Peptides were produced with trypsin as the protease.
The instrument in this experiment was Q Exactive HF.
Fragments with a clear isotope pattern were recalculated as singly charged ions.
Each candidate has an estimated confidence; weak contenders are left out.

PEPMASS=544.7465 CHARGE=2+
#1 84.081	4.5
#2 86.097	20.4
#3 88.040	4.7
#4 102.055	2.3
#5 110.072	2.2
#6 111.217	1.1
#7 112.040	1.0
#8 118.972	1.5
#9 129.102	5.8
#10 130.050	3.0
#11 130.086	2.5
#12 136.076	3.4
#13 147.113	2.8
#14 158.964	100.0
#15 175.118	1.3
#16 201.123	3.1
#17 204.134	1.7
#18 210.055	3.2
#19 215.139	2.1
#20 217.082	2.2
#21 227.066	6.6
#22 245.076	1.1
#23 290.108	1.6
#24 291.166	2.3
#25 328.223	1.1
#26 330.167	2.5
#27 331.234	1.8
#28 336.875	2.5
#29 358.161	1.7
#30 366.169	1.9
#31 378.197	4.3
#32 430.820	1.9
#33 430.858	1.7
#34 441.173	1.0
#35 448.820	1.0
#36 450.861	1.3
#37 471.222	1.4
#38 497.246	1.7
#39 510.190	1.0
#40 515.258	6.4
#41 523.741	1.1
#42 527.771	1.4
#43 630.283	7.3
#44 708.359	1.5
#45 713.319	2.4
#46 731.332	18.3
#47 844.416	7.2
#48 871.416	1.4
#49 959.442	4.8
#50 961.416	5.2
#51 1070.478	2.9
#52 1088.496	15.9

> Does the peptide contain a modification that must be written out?
Yes, the peptide is modified: acetylation on the N-terminus.

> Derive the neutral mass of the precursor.
Taking the proton mass 1.00728 off the m/z and then multiplying by 2 gives 1087.478 Da.

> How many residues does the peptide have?
Its length is 10 residues.

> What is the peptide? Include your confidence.
(+42.01)-SDLTDHSSGK - high

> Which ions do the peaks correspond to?
147.113 y1 +K, 204.134 y2 +G, 291.166 y3 +S, 378.197 y4 +S, 515.258 y5 +H, 630.283 y6 +D, 731.332 y7 +T, 366.169 y7++, 844.416 y8 +L, 959.442 y9 +D, 130.050 b1 +(+42.01)-S, 245.076 b2 +D, 358.161 b3 +L, 129.102 y1-H2O, 130.086 y1-NH3, 497.246 y5-H2O, 713.319 y7-H2O, 471.222 y9-H2O++, 227.066 b2-H2O, 102.055 a1, 217.082 a2, 330.167 a3, 441.173 internal-TDHS, 84.081 immonium K-NH3, 86.097 immonium L/I, 88.040 immonium D, 110.072 immonium H

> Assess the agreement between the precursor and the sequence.
By calculation the m/z is 544.7464, which means an error of +0.2 ppm.